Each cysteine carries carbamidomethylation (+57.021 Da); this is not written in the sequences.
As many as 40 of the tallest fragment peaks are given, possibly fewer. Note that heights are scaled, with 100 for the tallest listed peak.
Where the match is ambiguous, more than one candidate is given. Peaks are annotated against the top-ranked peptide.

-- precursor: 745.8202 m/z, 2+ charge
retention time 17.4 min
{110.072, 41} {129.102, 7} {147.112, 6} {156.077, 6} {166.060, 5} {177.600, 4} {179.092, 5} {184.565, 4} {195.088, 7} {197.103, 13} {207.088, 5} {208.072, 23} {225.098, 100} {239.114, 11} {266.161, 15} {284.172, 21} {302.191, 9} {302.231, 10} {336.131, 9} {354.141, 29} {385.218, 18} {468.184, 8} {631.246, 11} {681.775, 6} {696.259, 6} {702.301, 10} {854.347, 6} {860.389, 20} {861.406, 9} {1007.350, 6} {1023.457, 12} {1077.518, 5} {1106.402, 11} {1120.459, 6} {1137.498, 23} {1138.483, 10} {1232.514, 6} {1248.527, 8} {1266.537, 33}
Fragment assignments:
  147.11 y(1) +K
  284.17 y(2) +H
  385.22 y(3) +T
  860.39 y(7)
  1023.46 y(8) +Y
  1137.50 y(9) +N
  1266.54 y(10) +E
  702.30 y(11)(2+) +H
  225.10 b(2) +SH
  354.14 b(3) +E
  468.18 b(4) +N
  631.25 b(5) +Y
  1007.35 b(8) +SCE
  129.10 y(1)-H2O
  266.16 y(2)-H2O
  1120.46 y(9)-NH3
  1248.53 y(10)-H2O
  207.09 b(2)-H2O
  336.13 b(3)-H2O
  197.10 a(2)
  239.11 internal-TH
  110.07 imm H
Candidate: SHENYSCEVTHK
Posterior probability: 99%
Molecular formula: C61H91N19O23S; Precursor mass error: +0.2 ppm; Cleavages seen: 9 of 11; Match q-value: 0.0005; Order taken from the database: S6-E8

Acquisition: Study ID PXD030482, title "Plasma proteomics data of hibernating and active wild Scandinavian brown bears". Sampled organism(s): Ursus arctos arctos. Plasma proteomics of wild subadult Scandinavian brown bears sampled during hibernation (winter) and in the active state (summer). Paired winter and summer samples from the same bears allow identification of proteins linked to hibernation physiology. Sample conditions: material: blood plasma (EDTA); extract: 50K MWCO filter permeate. Protein cleavage by trypsin. Peptides were fragmented with HCD and the spectra were recorded on Q Exactive HF.